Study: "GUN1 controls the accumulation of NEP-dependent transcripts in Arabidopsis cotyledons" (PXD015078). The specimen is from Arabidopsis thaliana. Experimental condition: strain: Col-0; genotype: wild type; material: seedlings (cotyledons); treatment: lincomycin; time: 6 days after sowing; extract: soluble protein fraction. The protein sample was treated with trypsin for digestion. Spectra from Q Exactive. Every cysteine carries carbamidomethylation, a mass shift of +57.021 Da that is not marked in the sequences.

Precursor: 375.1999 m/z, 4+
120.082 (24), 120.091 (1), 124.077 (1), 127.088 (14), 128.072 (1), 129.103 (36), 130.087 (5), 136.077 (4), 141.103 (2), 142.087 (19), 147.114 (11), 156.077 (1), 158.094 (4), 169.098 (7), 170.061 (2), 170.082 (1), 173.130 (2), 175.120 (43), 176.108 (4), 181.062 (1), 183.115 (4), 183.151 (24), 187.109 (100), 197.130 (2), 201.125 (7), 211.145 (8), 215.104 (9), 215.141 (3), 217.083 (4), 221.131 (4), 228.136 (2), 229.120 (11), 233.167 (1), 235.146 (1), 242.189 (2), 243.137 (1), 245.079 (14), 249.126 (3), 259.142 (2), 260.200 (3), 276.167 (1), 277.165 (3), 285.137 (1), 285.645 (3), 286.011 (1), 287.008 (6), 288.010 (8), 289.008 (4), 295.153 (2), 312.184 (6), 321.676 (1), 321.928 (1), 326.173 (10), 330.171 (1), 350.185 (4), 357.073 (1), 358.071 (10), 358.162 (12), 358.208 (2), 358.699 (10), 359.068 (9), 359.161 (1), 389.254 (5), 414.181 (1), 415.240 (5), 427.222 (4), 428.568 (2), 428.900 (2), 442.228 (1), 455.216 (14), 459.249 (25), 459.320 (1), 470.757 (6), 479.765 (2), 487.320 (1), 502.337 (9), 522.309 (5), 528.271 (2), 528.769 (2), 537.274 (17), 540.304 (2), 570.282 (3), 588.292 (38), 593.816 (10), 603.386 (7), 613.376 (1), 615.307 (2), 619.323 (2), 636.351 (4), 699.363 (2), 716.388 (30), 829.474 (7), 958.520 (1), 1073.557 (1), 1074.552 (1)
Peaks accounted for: 120.082 [imm. F]; 158.094 [y1-17]; 175.120 [y1]; 183.151 [internal PL-28]; 187.109 [a2]; 197.130 [internal VP]; 201.125 [internal LD-28]; 211.145 [internal PL]; 215.104 [b2]; 215.141 [internal EI-28]; 217.083 [internal DE-28]; 229.120 [internal LD]; 242.189 [internal IK]; 243.137 [internal EI]; 245.079 [internal DE]; 277.165 [y6^3]; 285.137 [internal FH]; 285.645 [y4-18^2]; 295.153 [y2-17]; 312.184 [y2]; 321.676 [y10^4]; 321.928 [y10^4+i]; 326.173 [internal PLD]; 350.185 [y5-17^2]; 358.162 [internal LDE]; 358.699 [y5^2]; 414.181 [internal EFH]; 415.240 [y6^2]; 428.568 [y10^3]; 428.900 [y10^3+i]; 442.228 [y3-17]; 455.216 [internal PLDE]; 459.249 [y3]; 470.757 [y7-18^2]; 479.765 [y7^2]; 528.271 [y8-18^2]; 528.769 [y8-17^2]; 537.274 [y8^2]; 570.282 [y4-18]; 588.292 [y4]; 593.816 [y9^2]; 699.363 [y5-17]; 716.388 [y5]; 829.474 [y6]; 958.520 [y7]; 1073.557 [y8]; 1074.552 [y8+i]
Top hit: DVPLDEIKEFHR (99%)
Modified residues: none | Calculated monoisotopic mass: 1496.7623 Da | Mass error: +5.4 ppm | Bonds covered: 10 of 11 | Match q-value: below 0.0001 | Precursor neutral mass: 1496.770 Da